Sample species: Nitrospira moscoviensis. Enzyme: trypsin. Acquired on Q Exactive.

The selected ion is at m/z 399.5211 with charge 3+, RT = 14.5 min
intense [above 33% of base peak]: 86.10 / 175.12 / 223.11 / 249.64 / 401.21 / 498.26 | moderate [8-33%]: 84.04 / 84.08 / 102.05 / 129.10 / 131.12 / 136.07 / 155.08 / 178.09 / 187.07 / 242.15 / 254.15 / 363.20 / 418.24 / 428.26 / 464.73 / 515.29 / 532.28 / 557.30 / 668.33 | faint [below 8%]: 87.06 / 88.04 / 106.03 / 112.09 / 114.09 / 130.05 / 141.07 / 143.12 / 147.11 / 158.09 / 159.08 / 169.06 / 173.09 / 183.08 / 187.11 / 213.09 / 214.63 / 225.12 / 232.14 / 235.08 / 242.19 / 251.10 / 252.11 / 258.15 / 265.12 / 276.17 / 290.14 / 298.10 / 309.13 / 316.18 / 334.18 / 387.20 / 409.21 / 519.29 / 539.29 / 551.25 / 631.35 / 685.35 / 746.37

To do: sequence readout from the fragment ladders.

With m/z 399.5211 and charge 3+, the precursor has a neutral mass of 1195.541 Da.

The y series is read from the C-terminus and starts from water plus a proton (19.018):
y1 175.12: +156.10 = R
y2 290.14: +115.02 = D
y3 418.24: +128.10 = K
y4 532.28: +114.04 = N
y5 631.35: +99.07 = V
y6 746.37: +115.02 = D
Spacing between the final y ion and MH+: 450.18 = a stretch that the mass alone does not identify

These steps get as far as [450.18 Da]DVNKDR, leaving the gaps open.

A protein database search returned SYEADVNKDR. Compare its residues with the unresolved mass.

The gap of 450.18 is SYEA, calculated 450.175.
The peptide's calculated mass is 1195.547 Da.

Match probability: 99%
Marked peaks:
84.04 → imm(E-H2O)
84.08 → imm(K-NH3)
87.06 → imm(N)
88.04 → imm(D)
102.05 → imm(E)
112.09 → imm(R-NH3)
136.07 → imm(Y)
158.09 → y1-NH3
175.12 → y1
223.11 → a2
251.10 → b2
290.14 → y2
316.18 → y5²⁺
401.21 → y3-NH3
409.21 → y7²⁺
418.24 → y3
464.73 → y8-H2O²⁺
532.28 → y4
631.35 → y5
746.37 → y6